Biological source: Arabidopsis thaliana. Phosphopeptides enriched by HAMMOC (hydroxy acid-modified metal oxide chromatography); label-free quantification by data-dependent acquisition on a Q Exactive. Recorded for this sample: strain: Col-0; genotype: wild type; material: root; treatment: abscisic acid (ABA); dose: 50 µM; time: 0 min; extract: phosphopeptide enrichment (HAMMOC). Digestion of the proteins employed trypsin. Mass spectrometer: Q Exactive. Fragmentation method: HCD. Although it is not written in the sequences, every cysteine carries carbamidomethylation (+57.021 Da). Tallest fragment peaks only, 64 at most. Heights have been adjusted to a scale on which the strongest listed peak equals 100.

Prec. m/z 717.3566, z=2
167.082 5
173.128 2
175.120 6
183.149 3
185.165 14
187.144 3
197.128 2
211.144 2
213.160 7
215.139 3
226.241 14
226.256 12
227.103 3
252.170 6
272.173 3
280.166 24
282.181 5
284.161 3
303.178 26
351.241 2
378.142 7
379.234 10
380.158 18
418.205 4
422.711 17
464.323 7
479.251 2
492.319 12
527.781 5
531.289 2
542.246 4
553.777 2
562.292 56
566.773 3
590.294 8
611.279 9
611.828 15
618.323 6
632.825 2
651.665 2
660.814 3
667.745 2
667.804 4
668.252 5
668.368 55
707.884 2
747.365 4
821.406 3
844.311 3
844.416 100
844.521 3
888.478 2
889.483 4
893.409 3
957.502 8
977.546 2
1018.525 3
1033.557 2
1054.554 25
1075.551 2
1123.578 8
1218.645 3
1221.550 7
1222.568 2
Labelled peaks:
175.120 → y1 +R
303.178 → y2 +Q
418.205 → y3 +D
531.289 → y4 +L
618.323 → y5 +S
747.365 → y6 +E
844.416 → y7 +P
422.711 → y7++
957.502 → y8 +L
479.251 → y8++
1054.554 → y9 +P
527.781 → y9++
1221.550 → y10 +S[Phospho]
611.279 → y10++
660.814 → y11++ +V
213.160 → b2 +IV
380.158 → b3 +S[Phospho]
590.294 → b5 +PL
1123.578 → y10-H3PO4
562.292 → y10-H3PO4++
611.828 → y11-H3PO4++
282.181 → b3-H3PO4
379.234 → b4-H3PO4
492.319 → b5-H3PO4
1033.557 → b10-H3PO4
185.165 → a2
668.368 → precursor-H3PO4++
183.149 → internal PL-CO
211.144 → internal PL
227.103 → internal PE
378.142 → internal S[Phospho]PL
542.246 → internal PESLD
Plausible peptides:
#1 IVS[Phospho]PLPESLDQR 0.50
#2 IVS[Phospho]PLPESIDQR 0.50
Observed mass: 1432.699 Da